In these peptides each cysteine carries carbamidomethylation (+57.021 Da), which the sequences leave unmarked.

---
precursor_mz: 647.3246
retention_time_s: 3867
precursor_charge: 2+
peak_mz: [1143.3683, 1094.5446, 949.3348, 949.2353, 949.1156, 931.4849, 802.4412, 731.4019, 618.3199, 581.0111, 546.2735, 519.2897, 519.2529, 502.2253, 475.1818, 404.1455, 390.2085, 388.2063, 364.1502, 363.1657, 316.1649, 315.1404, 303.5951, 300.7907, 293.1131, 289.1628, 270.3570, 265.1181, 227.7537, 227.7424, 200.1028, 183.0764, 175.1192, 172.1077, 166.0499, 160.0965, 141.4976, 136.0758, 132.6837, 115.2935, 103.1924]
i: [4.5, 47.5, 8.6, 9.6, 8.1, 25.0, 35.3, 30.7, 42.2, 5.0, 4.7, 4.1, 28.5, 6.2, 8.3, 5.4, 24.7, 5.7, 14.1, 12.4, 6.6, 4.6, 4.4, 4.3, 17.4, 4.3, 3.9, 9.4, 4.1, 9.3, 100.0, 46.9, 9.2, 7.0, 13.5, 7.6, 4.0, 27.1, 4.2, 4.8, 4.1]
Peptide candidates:
1. AQYEALVETNR: 0.99
Formula: C55H88N16O20
Calculated monoisotopic mass: 1292.6361 Da
Precursor mass error: -1.1 ppm
Intensity explained: 79%
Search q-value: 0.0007
Residues the ladder does not order: A1-Q2
Ion assignments:
| m/z | ion |
|---|---|
| 200.10 | b2 |
| 1094.54 | y9 |
| 183.08 | b2-NH3 |
| 618.32 | y5 |
| 802.44 | y7 |
| 731.40 | y6 |
| 519.25 | y4 |
| 136.08 | imm(Y) |
| 931.48 | y8 |
| 390.21 | y3 |
| 293.11 | int YE |
| 364.15 | int YEA |
| 363.17 | b3 |
| 265.12 | int YE-CO |
| 175.12 | y1 |
| 475.18 | b4-NH3 |
| 172.11 | a2 |
| 502.23 | y4-NH3 |
| 289.16 | y2 |

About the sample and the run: The sample under study is from Rattus norvegicus. Sample details: strain: Wistar; material: cerebrospinal fluid extracellular vesicles; extract: size-exclusion EV isolation, RIPA lysis, tryptic digest. The proteins were cleaved with trypsin. Data acquired on Q Exactive HF-X.